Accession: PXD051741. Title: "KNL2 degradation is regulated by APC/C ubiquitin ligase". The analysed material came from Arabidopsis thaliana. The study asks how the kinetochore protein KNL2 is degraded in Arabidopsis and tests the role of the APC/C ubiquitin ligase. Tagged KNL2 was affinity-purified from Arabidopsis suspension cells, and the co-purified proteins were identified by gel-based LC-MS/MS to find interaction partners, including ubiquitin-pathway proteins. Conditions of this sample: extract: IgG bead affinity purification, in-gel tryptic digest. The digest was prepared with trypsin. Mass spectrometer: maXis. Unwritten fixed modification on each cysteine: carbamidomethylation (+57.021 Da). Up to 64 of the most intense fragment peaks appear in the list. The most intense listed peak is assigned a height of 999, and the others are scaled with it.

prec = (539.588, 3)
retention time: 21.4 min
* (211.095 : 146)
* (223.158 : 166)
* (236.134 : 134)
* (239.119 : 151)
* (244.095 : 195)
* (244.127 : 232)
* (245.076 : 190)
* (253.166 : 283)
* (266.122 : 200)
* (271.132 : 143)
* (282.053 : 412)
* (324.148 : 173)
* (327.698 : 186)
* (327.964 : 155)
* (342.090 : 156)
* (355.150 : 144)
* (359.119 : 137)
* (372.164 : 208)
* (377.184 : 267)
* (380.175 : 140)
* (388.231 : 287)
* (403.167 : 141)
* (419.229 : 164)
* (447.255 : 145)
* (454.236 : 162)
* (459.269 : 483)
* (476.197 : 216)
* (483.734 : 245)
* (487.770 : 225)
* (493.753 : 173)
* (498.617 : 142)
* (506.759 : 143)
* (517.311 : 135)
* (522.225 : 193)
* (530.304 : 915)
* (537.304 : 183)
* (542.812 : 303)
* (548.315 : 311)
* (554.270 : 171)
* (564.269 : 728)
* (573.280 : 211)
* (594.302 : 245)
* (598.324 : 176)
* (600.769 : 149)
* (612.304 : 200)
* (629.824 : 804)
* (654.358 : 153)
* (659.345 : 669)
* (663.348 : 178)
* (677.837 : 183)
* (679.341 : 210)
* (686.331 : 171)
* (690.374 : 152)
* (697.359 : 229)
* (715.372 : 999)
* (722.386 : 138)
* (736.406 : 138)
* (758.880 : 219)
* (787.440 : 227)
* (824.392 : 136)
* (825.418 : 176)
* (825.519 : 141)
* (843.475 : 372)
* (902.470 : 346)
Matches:
- NEDLQDDKEAANVR | 99%
Calculated mass: 1615.7438 Da
Bonds covered: 9 of 13
Protein: Sister-chromatid cohesion protein 3 (SCC3, O82265)
Organism: Arabidopsis thaliana
Order not fixed by the main ion series: N1-E2, Q5-D6, N12-R14
Identified fragments:
- y3+, 388.231
- y4+, 459.269
- y5+, 530.304
- y6+, 659.345
- y7+, 787.440
- y8+, 902.470
- y10++, 573.280
- y11++, 629.824
- b2+, 244.095
- b3+, 359.119
- b3-NH3+, 342.090